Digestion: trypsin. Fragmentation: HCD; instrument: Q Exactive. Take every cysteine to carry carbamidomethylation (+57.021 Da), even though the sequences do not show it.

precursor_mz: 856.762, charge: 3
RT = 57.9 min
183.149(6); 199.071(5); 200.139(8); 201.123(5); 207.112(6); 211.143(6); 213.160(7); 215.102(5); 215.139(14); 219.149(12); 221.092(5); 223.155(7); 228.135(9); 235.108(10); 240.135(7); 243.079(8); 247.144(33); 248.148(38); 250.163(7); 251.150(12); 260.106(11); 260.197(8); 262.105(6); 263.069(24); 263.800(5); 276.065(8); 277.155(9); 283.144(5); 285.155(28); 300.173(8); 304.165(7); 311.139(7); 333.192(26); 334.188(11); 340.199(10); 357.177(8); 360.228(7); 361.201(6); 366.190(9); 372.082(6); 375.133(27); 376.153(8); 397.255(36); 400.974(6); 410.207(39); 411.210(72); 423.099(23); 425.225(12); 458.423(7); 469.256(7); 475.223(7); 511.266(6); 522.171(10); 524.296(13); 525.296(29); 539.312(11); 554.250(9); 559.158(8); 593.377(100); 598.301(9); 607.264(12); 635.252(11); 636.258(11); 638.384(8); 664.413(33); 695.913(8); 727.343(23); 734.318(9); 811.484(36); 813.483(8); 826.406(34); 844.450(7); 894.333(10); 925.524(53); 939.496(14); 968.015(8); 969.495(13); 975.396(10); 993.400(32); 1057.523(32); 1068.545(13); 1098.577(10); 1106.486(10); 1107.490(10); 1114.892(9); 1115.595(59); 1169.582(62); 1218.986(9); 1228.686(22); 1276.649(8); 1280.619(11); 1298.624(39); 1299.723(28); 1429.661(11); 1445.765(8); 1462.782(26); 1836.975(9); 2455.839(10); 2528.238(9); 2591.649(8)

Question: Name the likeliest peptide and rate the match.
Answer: VCDM(+15.99)LVDSGIYAIW(+3.99)NFAPVHLK, probability 0.90

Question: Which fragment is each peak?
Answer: 260.20 -> y2+ | 397.26 -> y3+ | 593.38 -> y5+ | 664.41 -> y6+ | 811.48 -> y7+ | 925.52 -> y8+ | 1115.60 -> y9+ | 1228.69 -> y10+ | 1299.72 -> y11+ | 1462.78 -> y12+ | 260.11 -> b2+ | 375.13 -> b3+ | 522.17 -> b4+ | 635.25 -> b5+ | 734.32 -> b6+ | 993.40 -> b9+ | 1106.49 -> b10+ | 1098.58 -> y9-NH3+ | 1445.77 -> y12-NH3+ | 975.40 -> b9-H2O+ | 334.19 -> internal PVH | 376.15 -> internal DM(+15.99)L | 423.10 -> internal CDM(+15.99) | 475.22 -> internal DM(+15.99)LV | 1107.49 -> b10+ iso1

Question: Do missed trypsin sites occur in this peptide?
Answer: None were missed.

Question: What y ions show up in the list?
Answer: y2, y3, y5, y6, y7, y8, y9, y10, y11 and y12.

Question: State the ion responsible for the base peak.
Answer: Peak m/z 593.377 -> y5+: the last 5 residues (PVHLK), charge 1+.